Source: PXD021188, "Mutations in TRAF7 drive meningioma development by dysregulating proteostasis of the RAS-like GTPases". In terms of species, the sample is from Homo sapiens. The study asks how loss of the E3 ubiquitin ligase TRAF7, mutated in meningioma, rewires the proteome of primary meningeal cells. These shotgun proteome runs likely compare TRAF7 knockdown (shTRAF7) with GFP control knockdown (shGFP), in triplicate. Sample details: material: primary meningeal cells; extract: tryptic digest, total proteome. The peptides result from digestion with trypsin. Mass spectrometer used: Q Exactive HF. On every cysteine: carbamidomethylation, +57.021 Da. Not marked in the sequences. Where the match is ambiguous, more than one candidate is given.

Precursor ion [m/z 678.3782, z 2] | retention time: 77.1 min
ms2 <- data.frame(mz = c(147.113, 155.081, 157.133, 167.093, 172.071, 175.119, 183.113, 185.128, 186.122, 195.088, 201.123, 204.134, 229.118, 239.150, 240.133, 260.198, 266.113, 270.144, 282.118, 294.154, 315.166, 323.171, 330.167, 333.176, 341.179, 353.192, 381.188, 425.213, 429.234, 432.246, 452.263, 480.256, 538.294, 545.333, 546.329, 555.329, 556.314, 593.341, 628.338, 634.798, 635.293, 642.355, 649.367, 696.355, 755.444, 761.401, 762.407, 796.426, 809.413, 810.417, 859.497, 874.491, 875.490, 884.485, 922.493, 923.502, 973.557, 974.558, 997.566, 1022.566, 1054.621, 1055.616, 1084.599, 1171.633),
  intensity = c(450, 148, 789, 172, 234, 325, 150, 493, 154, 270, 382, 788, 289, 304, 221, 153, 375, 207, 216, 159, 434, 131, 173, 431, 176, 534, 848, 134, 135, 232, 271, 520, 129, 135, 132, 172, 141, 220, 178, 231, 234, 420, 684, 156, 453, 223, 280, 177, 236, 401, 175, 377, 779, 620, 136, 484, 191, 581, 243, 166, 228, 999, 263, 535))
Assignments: 147.113 = y1 +K, 555.329 = y5, 642.355 = y6 +S, 755.444 = y7 +L, 884.485 = y8 +E, 997.566 = y9 +L, 1084.599 = y10 +S, 1171.633 = y11 +S, 185.128 = b2 +AL, 201.123 = y2-NH3, 538.294 = y5-NH3, 341.179 = b4-H2O, 157.133 = a2, 330.167 = internal SLE, 425.213 = internal LSSH
Peptide call: ALSSLELSSHLAK
Confidence in the match: 99%
PTMs: none; Formula: C59H102N16O20; Bond coverage: 8 of 12; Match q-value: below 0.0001; Protein's organism: Homo sapiens; Measured neutral mass: 1354.742 Da